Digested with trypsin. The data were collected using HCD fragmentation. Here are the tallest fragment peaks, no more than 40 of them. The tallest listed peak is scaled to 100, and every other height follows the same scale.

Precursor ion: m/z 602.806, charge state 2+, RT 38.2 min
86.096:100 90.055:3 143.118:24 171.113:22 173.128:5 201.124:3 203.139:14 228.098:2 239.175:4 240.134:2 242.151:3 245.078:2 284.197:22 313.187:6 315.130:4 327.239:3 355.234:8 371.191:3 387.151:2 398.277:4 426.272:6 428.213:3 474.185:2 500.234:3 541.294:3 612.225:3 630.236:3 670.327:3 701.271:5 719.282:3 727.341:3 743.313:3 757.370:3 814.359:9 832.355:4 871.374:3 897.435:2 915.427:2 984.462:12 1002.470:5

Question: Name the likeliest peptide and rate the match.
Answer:
- GILAADESTGSIA - 99%

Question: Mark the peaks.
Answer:
imm(L/I) 86.096
a2 143.118
b3 284.197
b2 171.113
y2 203.139
b11-H2O 984.462
b4 355.234
b5 426.272
int(SI-CO) 173.128
b11 1002.470
a5 398.277
a4 327.239
y1 90.055
int(LAAD) 371.191
b6 541.294
int(SI) 201.124
b8 757.370
int(DE) 245.078
int(AADE) 387.151
b10-H2O 897.435

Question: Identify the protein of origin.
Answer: Fructose-bisphosphate aldolase A (ALDOA, P00883, Oryctolagus cuniculus), residues 29 to 41 (shared; other genes: 1).

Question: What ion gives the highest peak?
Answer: For m/z 86.096, the assignment is imm(L/I): the immonium ion of leucine or isoleucine.

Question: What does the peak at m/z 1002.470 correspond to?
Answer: The peak at m/z 1002.470 comes from b11, that is, the first 11 residues (GILAADESTGS), charge 1+.